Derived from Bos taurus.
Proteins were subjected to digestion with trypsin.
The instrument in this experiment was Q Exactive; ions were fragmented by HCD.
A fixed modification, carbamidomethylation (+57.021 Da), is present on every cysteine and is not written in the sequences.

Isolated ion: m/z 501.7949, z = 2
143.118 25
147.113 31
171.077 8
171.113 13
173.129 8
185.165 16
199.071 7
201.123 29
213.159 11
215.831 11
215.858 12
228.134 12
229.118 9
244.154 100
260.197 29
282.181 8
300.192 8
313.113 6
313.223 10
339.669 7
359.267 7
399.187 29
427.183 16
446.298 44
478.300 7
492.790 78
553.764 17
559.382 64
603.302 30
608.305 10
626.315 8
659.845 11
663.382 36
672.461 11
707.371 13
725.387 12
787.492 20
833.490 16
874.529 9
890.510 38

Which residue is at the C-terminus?
Lysine, symbol K.

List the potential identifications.
QSDILSVLK (prob. 0.99)

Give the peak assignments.
147.11,y1
173.13,int(LS-CO)
185.17,int(VL-CO)
199.07,b2-NH3
201.12,int(LS)
213.16,int(VL)
229.12,int(DI)
260.20,y2
282.18,int(LSV-H2O)
300.19,int(LSV)
313.11,b3-H2O
359.27,y3
427.18,b4-NH3
446.30,y4
492.79,p-H2O++
559.38,y5
626.32,b6-H2O
672.46,y6
725.39,b7-H2O
787.49,y7
874.53,y8

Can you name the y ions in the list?
y1, y2, y3, y4, y5, y6, y7 and y8.